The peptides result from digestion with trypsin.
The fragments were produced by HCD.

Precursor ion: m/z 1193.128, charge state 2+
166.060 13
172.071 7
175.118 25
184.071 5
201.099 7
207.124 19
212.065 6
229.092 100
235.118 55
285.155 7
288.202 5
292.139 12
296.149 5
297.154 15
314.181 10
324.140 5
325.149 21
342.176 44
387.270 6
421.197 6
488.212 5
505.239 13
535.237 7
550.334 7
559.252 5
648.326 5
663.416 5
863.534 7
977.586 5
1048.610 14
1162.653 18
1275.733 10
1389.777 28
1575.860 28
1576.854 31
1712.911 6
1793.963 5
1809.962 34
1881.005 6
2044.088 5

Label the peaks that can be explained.
229.092 = b2, 235.118 = int PH, 342.176 = b3, 1809.962 = y15, 1576.854 = y13 isotope, 1575.860 = y13, 1389.777 = y12, 175.118 = y1, 325.149 = b3-NH3, 207.124 = int PH-CO, 1162.653 = y10, 1048.610 = y9, 505.239 = b4, 314.181 = a3, 1275.733 = y11, 550.334 = y4, 201.099 = a2, 172.071 = b1, 863.534 = y7, 535.237 = int PHWN, 1712.911 = y14, 421.197 = int PHW, 1881.005 = y16, 387.270 = y3, 212.065 = b2-NH3, 663.416 = y5, 488.212 = b4-NH3, 559.252 = b5-NH3, 648.326 = int PHWNI, 288.202 = y2

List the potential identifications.
(cam)-NGIYAPHWNINANSLLYVIR, good